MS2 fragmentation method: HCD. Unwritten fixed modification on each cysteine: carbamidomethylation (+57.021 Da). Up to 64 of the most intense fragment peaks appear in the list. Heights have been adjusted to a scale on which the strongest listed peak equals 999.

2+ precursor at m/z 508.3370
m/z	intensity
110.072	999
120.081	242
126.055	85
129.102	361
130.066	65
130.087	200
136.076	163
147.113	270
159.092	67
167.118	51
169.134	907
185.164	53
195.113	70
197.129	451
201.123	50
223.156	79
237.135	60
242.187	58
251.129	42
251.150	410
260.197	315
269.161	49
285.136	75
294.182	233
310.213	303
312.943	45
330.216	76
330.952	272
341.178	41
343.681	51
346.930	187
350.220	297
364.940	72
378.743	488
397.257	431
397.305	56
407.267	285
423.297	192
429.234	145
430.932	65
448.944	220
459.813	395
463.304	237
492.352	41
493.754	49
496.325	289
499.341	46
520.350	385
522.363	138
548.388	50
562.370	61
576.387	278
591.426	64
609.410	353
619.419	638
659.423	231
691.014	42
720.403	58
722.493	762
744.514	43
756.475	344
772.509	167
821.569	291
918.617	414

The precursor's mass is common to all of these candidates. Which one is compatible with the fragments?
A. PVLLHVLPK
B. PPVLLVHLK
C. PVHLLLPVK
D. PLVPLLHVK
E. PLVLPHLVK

Chosen: B (PPVLLVHLK). b and y ions matched to peaks: 9 for A, 16 for B, 4 for C, 8 for D and 7 for E.

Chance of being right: 99%
Labelled peaks: Imm-H 110.072, y1-18 129.102, y1-17 130.087, y1 147.113, a2 167.118, PV-28 internal 169.134, b2 195.113, PV internal 197.129, HL-28 internal 223.156, VH internal 237.135, y2-18 242.187, HL internal 251.150, y2 260.197, b3 294.182, PVL internal 310.213, LVH internal 350.220, b7(2+) 378.743, y3 397.257, b4 407.267, PVLL internal 423.297, y8(2+) 459.813, LLVH internal 463.304, a5 492.352, y4 496.325, b5 520.350, PVLLV internal 522.363, a6 591.426, y5 609.410, b6 619.419, PVLLVH internal 659.423, y6 722.493, b7 756.475, y7 821.569, y8 918.617